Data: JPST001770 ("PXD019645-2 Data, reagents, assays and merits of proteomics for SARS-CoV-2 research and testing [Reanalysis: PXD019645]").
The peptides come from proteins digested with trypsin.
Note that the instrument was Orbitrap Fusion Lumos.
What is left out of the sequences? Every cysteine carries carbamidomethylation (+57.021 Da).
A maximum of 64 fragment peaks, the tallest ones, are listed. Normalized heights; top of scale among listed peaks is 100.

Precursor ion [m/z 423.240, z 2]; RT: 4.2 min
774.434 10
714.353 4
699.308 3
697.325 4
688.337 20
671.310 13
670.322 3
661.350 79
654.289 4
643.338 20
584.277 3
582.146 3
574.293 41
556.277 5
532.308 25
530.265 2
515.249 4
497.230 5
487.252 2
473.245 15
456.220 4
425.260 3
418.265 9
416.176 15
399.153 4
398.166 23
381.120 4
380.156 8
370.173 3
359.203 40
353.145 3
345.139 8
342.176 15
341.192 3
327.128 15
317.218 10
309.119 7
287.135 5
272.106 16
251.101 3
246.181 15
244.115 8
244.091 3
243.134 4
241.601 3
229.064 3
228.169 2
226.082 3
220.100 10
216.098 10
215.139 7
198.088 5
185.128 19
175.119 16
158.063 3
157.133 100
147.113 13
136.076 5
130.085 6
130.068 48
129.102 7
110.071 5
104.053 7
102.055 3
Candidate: ALENTAVK, 0.99
Mods: none; Share of listed intensity explained: 47%; Bond coverage: 7 of 7; Neutral mass: 844.465 Da
Peak assignments:
a2+	157.133
y6+	661.350
y5+	532.308
y6-H2O+	643.338
b2+	185.128
y2+	246.181
int(ENT-H2O)	327.128
int(ENTA)	416.176
y1+	147.113
y3+	317.218
y7+	774.434
y4+	418.265
int(ENT)	345.139
y1-H2O+	129.102
y1-NH3+	130.085
int(NTA)	287.135
immonium E	102.055
y2-H2O+	228.169